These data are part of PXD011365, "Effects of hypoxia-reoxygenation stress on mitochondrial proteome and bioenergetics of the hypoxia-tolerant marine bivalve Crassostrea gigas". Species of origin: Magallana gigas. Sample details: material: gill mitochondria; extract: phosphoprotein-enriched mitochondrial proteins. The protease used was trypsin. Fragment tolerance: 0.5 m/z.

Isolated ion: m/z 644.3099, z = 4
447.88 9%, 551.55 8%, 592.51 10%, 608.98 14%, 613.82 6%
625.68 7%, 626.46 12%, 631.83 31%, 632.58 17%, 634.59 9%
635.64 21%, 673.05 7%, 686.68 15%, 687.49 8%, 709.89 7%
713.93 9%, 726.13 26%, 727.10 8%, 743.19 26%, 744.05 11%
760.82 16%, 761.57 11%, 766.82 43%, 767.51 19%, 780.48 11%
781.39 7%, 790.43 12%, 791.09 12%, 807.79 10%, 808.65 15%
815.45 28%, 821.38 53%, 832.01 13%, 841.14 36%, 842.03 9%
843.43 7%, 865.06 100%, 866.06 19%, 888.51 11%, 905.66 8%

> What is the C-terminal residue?
Lysine [K].

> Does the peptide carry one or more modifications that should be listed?
Yes, list carbamidomethylation on C5.

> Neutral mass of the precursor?
(m/z − 1.00728) × 4 = 2573.210 Da.

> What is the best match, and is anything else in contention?
IYKEC[Carbamidomethyl]AETEYADIVKDEELQK, probability 99%

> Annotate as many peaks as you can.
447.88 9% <b7²⁺>, 551.55 8% <y9²⁺>, 592.51 10% <unknown>, 608.98 14% <y10²⁺>, 613.82 6% <unknown>
625.68 7% <unknown>, 626.46 12% <unknown>, 631.83 31% <unknown>, 632.58 17% <unknown>, 634.59 9% <unknown>
635.64 21% <unknown>, 673.05 7% <unknown>, 686.68 15% <unknown>, 687.49 8% <unknown>, 709.89 7% <unknown>
713.93 9% <unknown>, 726.13 26% <y12²⁺>, 727.10 8% <unknown>, 743.19 26% <unknown>, 744.05 11% <unknown>
760.82 16% <unknown>, 761.57 11% <unknown>, 766.82 43% <y19³⁺>, 767.51 19% <unknown>, 780.48 11% <unknown>
781.39 7% <unknown>, 790.43 12% <y13²⁺>, 791.09 12% <unknown>, 807.79 10% <unknown>, 808.65 15% <unknown>
815.45 28% <unknown>, 821.38 53% <y20³⁺>, 832.01 13% <unknown>, 841.14 36% <y14²⁺>, 842.03 9% <unknown>
843.43 7% <b14²⁺>, 865.06 100% <unknown>, 866.06 19% <unknown>, 888.51 11% <unknown>, 905.66 8% <y15²⁺>

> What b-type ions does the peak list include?
b7 and b14.

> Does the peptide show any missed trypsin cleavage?
Missed sites: 2, after K3 and K15.

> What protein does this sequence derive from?
Retinol dehydrogenase 14 (A0A8W8ID04), residues 298 to 318 (not unique: other genes encoding it, 3).

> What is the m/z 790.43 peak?
The peak at m/z 790.43 belongs to y13²⁺, i.e. the last 13 residues (EYADIVKDEELQK), charge 2+.